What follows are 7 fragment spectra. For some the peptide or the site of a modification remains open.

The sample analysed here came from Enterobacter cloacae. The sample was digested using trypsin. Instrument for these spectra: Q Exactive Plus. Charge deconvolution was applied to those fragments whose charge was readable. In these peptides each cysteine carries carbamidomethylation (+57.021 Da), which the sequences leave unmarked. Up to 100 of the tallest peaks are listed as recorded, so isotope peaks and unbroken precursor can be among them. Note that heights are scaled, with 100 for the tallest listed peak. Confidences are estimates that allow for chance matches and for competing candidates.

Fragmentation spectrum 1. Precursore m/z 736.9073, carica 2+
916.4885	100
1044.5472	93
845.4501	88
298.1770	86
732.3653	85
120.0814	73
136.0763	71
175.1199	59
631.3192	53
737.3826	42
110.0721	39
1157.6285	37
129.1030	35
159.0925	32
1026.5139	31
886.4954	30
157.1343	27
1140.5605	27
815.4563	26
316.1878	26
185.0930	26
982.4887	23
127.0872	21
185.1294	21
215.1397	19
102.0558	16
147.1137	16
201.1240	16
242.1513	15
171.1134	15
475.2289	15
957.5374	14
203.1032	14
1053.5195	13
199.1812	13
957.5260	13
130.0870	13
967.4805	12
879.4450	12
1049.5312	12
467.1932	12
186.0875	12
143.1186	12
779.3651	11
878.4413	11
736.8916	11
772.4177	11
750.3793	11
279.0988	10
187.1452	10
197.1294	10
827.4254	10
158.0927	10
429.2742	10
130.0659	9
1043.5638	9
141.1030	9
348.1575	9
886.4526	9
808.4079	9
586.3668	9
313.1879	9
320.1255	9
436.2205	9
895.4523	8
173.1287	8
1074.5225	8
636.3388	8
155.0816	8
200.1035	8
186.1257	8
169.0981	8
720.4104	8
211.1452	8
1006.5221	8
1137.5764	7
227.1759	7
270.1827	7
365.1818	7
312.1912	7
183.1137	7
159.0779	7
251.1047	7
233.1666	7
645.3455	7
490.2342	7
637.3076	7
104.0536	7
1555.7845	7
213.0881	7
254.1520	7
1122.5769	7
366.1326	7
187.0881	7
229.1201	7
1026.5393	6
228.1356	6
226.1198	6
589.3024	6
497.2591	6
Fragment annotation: {"175.1199": "y1 +R", "475.2289": "y4 +NAD", "631.3192": "y6 +GV", "732.3653": "y7 +T", "845.4501": "y8 +I", "916.4885": "y9 +A", "1044.5472": "y10 +Q", "1157.6285": "y11 +L", "203.1032": "b2 +TT", "316.1878": "b3 +L", "429.2742": "b4 +L", "158.0927": "y1-NH3", "1026.5393": "y10-H2O", "185.0930": "b2-H2O", "298.1770": "b3-H2O", "313.1879": "internal LQA"}
Top candidate: TTLLQAITGVNADR - almost certain
Chemical formula: C62H109N19O22
Precursor mass error: +0.4 ppm
Share of listed intensity explained: 38%

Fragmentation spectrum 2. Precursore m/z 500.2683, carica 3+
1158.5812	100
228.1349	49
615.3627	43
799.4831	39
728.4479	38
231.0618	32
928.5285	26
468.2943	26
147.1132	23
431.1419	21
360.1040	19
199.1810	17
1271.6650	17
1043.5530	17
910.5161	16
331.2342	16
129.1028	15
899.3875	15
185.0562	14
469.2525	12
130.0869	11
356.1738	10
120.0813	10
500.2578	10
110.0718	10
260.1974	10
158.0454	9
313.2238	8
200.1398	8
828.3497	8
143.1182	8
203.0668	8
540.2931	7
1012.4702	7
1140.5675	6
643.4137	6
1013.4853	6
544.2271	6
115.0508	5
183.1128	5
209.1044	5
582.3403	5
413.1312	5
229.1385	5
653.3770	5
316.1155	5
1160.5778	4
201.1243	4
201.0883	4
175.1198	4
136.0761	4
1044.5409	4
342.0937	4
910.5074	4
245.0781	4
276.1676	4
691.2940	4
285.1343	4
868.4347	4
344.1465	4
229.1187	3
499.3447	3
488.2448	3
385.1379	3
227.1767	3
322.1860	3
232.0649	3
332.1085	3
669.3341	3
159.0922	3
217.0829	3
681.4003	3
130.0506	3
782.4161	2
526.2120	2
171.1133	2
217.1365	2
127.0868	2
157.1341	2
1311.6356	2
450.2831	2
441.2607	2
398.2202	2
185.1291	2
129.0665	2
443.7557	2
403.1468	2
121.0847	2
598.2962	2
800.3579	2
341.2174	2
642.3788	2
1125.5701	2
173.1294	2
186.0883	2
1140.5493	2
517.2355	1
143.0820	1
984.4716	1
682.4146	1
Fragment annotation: no ion series assigned
Top candidate: no reliable match

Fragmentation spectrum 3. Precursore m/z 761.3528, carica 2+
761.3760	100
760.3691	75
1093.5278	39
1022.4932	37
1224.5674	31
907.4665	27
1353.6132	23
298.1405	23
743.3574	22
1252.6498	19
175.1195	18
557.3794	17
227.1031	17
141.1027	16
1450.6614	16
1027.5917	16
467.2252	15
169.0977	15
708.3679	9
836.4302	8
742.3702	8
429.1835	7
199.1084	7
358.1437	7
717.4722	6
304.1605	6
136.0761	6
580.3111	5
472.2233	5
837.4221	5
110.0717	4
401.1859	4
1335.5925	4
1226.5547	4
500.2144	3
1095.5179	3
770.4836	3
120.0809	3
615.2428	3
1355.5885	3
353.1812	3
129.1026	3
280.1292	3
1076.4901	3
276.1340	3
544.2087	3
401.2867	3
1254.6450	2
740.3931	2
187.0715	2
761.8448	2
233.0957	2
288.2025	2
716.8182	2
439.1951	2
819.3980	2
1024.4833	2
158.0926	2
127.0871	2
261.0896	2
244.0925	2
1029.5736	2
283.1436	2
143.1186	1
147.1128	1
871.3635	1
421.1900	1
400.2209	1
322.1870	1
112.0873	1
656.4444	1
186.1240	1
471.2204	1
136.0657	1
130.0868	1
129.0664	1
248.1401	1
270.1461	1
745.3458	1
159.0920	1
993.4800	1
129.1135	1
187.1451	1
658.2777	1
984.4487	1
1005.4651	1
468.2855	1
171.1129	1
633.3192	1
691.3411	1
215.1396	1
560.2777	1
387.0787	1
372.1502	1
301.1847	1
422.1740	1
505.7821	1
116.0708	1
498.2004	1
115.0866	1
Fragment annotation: {"175.1195": "y1 +R", "304.1605": "y2 +E", "467.2252": "y3 +Y", "580.3111": "y4 +I", "708.3679": "y5 +Q", "836.4302": "y6 +Q", "907.4665": "y7 +A", "1022.4932": "y8 +D", "1093.5278": "y9 +A", "1224.5674": "y10 +M", "1353.6132": "y11 +E", "1450.6614": "y12 +P", "169.0977": "b2 +AP", "298.1405": "b3 +E", "429.1835": "b4 +M", "500.2144": "b5 +A", "615.2428": "b6 +D", "158.0926": "y1-NH3", "691.3411": "y5-NH3", "819.3980": "y6-NH3", "1005.4651": "y8-NH3", "1335.5925": "y11-H2O", "280.1292": "b3-H2O", "141.1027": "a2", "270.1461": "a3", "401.1859": "a4", "472.2233": "a5", "187.0715": "internal AD", "199.1084": "internal PE-CO", "227.1031": "internal PE", "233.0957": "internal EM-CO", "261.0896": "internal EM", "358.1437": "internal PEM", "544.2087": "internal PEMAD", "112.0873": "imm R-NH3", "129.1135": "imm R", "136.0761": "imm Y"}
Top candidate: APEMADAQQIYER - almost certain
Chemical formula: C64H100N18O23S
Precursor mass error: -1.2 ppm
Share of listed intensity explained: 51%

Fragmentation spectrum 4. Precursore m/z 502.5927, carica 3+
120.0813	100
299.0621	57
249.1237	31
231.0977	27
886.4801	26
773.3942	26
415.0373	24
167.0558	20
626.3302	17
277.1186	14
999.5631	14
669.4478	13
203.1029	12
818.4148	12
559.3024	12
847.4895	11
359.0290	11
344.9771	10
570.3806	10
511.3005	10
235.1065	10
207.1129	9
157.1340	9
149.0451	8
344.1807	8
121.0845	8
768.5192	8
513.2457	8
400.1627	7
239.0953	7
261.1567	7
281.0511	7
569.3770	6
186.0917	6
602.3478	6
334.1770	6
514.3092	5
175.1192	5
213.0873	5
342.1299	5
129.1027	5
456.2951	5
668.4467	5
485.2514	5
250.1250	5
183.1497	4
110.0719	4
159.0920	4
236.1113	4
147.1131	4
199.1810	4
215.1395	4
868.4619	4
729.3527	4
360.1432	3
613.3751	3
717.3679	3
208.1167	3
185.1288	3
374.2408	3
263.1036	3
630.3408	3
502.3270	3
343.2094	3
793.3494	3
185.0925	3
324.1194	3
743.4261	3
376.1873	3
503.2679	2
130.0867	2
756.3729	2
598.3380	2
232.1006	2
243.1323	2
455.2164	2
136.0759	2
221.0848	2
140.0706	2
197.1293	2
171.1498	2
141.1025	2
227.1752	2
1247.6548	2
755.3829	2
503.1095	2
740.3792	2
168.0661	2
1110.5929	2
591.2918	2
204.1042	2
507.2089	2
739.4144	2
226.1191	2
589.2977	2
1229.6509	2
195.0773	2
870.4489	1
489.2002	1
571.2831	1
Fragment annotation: {"147.1131": "y1 +K", "261.1567": "y2 +N", "374.2408": "y3 +I", "511.3005": "y4 +H", "626.3302": "y5 +D", "773.3942": "y6 +F", "886.4801": "y7 +L", "999.5631": "y8 +I", "1229.6509": "y10 +TE", "277.1186": "b2 +FE", "507.2089": "b4 +TE", "129.1027": "y1-H2O", "130.0867": "y1-NH3", "755.3829": "y6-H2O", "756.3729": "y6-NH3", "868.4619": "y7-H2O", "1110.5929": "y9-H2O", "489.2002": "b4-H2O", "249.1237": "a2", "342.1299": "internal ETE-H2O", "344.1807": "internal TEI", "360.1432": "internal ETE", "376.1873": "internal LFD", "400.1627": "internal FDH", "513.2457": "internal LFDH", "110.0719": "imm H", "120.0813": "imm F", "121.0845": "imm F isotope", "250.1250": "a2 isotope"}
Top candidate: FETEILFDHINK - almost certain
Chemical formula: C70H104N16O21
Precursor mass error: +0.1 ppm
Share of listed intensity explained: 43%

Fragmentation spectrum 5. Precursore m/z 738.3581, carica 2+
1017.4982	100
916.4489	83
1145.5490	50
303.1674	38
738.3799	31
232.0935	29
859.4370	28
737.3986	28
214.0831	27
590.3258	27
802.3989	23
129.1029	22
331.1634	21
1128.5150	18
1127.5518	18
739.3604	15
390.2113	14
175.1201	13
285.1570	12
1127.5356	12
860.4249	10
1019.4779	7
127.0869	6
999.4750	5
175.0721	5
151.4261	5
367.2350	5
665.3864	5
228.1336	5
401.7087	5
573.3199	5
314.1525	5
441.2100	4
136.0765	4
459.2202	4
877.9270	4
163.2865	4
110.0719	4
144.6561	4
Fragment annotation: {"175.1201": "y1 +R", "390.2113": "y3 +SQ", "590.3258": "y5 +SL", "802.3989": "y7 +PD", "401.7087": "y7 2+", "859.4370": "y8 +G", "916.4489": "y9 +G", "1017.4982": "y10 +T", "1145.5490": "y11 +Q", "175.0721": "b2 +SS", "232.0935": "b3 +G", "331.1634": "b4 +V", "459.2202": "b5 +Q", "999.4750": "y10-H2O", "1127.5518": "y11-H2O", "1128.5150": "y11-NH3", "214.0831": "b3-H2O", "441.2100": "b5-H2O", "303.1674": "a4", "228.1336": "internal VQ", "285.1570": "internal GVQ"}
Top candidate: SSGVQTGGPDSLSQR - almost certain
Chemical formula: C58H98N20O25
Precursor mass error: +0.3 ppm
Share of listed intensity explained: 75%

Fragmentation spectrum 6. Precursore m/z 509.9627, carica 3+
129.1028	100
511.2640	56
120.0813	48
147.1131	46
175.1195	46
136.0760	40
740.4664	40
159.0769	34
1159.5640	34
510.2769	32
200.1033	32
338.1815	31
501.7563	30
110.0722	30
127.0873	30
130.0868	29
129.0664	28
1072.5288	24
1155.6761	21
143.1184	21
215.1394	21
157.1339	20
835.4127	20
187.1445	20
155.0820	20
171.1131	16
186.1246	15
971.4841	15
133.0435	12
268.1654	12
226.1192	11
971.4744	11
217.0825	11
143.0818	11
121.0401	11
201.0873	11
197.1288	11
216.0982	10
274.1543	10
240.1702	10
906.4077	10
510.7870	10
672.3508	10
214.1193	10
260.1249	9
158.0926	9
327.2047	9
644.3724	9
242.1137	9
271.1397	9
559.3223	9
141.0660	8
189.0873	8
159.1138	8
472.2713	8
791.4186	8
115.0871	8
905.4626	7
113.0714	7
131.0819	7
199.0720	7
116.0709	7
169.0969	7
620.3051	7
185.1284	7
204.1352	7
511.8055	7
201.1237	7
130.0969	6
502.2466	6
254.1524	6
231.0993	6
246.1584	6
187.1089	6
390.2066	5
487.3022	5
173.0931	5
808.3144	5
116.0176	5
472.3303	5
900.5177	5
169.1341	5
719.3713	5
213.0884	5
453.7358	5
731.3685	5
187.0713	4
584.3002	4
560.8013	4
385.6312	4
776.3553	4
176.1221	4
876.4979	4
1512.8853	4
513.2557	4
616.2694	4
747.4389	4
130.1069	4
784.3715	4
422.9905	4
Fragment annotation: {"147.1131": "y1 +K", "159.1138": "y3 2+ +AV", "740.4664": "y7", "1155.6761": "y11", "159.0769": "b2 +TG", "260.1249": "b3 +T", "129.1028": "y1-H2O", "130.0868": "y1-NH3", "141.0660": "b2-H2O", "242.1137": "b3-H2O", "131.0819": "a2", "130.1069": "y1-H2O isotope"}
Top candidate: TGTLTEGKPQVVAVK - almost certain
Chemical formula: C67H118N18O22
Precursor mass error: -0.4 ppm
Share of listed intensity explained: 22%
From protein: Copper-exporting P-type ATPase (copA, A0A7H8UKW8)
Organism: Enterobacter cloacae

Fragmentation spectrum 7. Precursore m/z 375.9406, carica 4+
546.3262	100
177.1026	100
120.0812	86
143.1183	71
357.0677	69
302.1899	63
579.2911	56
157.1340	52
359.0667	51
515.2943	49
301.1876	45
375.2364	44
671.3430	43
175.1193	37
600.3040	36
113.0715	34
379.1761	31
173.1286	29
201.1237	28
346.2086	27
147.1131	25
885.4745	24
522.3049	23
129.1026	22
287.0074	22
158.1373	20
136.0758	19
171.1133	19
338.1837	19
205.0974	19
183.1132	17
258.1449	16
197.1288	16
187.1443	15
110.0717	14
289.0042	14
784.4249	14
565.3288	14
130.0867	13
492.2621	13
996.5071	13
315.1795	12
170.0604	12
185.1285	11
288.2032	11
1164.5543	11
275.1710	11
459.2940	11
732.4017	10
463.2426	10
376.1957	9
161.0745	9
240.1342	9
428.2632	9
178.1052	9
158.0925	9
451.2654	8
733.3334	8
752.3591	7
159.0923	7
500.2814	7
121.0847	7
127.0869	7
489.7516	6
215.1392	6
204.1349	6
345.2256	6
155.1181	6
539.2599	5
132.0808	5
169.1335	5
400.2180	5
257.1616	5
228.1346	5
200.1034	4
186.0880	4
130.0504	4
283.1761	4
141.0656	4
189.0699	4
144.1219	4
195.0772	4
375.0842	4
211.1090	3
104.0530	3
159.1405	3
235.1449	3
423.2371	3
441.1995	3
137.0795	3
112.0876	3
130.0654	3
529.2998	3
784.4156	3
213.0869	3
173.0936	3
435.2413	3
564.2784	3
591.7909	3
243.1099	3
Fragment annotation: {"175.1193": "y1 +R", "463.2426": "y3 +CK", "600.3040": "y4 +H", "671.3430": "y5 +A", "784.4249": "y6 +L", "885.4745": "y7 +T", "189.0699": "b2 +GM", "158.0925": "y1-NH3", "996.5071": "y8-H2O", "591.7909": "y10-NH3 2+", "161.0745": "a2", "104.0530": "imm M", "110.0717": "imm H", "112.0876": "imm R-NH3"}
Top candidate: GMINAETLAHCKR - highly likely
Chemical formula: C61H105N21O19S2
Precursor mass error: -0.3 ppm
Share of listed intensity explained: 12%
From protein: Hydroxyacid dehydrogenase (HWQ14_06310, A0A7H8UBS4)
Organism: Enterobacter cloacae